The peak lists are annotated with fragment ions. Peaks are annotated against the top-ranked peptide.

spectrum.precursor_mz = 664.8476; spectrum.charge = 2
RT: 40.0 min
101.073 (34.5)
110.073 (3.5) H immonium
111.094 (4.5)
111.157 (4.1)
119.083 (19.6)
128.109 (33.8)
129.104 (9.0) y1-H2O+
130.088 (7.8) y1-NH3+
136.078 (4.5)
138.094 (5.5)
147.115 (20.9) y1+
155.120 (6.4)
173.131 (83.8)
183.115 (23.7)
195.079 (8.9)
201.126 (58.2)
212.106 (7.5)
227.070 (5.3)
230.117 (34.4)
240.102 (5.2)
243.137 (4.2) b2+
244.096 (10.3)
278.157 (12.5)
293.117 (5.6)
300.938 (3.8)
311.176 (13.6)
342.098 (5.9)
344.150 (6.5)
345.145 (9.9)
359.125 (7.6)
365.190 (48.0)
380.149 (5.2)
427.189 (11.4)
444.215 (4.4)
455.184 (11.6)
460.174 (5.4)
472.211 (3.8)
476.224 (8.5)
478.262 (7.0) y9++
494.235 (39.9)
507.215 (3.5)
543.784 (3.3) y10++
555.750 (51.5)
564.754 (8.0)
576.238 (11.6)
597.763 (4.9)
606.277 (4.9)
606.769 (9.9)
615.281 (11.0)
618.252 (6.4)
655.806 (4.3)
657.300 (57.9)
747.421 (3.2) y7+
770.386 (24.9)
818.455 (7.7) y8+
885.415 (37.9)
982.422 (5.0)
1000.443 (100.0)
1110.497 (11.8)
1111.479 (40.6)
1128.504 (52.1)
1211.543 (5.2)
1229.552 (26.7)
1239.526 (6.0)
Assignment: LEMHATMLTGPK
Estimated probability: 0.75
Not ruled out: LEMHATMITGPK [0.15]
These differ only by I and L, which have the same mass.
Measured neutral mass: 1327.681 Da
Apparently also in the isolation window: VTQDDLYESMK, charge 2, m/z 664.81; its peaks: b2+ 201.13, y2+ 278.16, y3+ 365.19, b4+ 444.22, y4+ 494.24, y5+ 657.30, y6+ 770.39, y7+ 885.42, y8+ 1000.44, y9+ 1128.50, y10+ 1229.55

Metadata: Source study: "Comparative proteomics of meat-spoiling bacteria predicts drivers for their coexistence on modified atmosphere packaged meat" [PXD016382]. Sample details: material: bacterial cells; medium: meat simulation medium; time: exponential growth phase. The sample was digested using trypsin. The mass spectrometer used was Q Exactive HF-X, with HCD as the fragmentation method.